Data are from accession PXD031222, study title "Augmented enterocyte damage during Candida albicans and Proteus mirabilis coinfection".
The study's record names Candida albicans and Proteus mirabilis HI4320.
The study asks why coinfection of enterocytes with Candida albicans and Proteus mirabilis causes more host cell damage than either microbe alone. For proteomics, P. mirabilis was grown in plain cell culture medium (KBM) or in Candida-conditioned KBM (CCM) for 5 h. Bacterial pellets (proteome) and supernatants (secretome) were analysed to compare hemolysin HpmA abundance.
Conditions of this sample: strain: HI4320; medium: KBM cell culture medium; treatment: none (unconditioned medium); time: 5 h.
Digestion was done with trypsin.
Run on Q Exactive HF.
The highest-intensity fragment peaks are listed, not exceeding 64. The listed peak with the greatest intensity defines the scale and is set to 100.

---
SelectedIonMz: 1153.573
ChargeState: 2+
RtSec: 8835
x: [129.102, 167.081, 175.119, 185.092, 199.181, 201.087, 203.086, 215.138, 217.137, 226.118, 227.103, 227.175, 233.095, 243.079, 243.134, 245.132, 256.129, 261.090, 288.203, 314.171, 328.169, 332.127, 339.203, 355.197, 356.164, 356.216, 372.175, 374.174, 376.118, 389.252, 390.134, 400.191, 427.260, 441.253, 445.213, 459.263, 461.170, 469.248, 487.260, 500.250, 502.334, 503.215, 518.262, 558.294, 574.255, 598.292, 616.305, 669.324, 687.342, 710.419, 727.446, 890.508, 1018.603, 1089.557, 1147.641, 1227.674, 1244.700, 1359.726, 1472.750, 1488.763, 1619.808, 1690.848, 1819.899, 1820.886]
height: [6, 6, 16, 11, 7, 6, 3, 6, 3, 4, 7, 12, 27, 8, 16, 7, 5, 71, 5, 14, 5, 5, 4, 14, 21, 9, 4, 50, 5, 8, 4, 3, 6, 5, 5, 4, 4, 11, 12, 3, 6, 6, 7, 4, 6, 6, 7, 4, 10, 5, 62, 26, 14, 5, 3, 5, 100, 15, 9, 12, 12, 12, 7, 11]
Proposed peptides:
  EMLLEAMEDPEKYPQLTIR (99%)
Formula: C101H164N24O33S2 | Calculated mass: 2305.1334 Da | Explained intensity: 87% | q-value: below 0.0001 | Source protein: Formate acetyltransferase (pflB, B4EV98) | Order not shown by the fragments: E1-M2, P14-Q15
Identified fragments: {"y10": 1244.700, "b2": 261.090, "y6": 727.446, "b3": 374.174, "a2": 233.095, "y7": 890.508, "b3-H2O": 356.164, "internal LE": 243.134, "y1": 175.119, "y11": 1359.726, "internal LEA": 314.171, "internal PEK": 355.197, "y8": 1018.603, "y12": 1488.763, "internal LL": 227.175, "y14": 1690.848, "y13": 1619.808, "b4": 487.260, "b4-H2O": 469.248, "b6": 687.342, "internal LLE": 356.216, "b2-H2O": 243.079, "y3": 389.252, "internal PE": 227.103, "internal LL-CO": 199.181, "internal PEKY": 518.262, "y15": 1819.899, "internal ML": 245.132, "b5": 616.305, "b5-H2O": 598.292, "y4": 502.334, "internal LT": 215.138, "internal EA": 201.087, "internal EAM": 332.127, "internal MED": 376.118, "internal LEAM": 445.213, "y6-NH3": 710.419, "y2": 288.203, "y10-NH3": 1227.674, "internal PQL": 339.203, "a4": 459.263, "b6-H2O": 669.324, "internal PQ": 226.118, "internal EAME": 461.170, "y9": 1147.641, "internal AM": 203.086, "internal ML-CO": 217.137}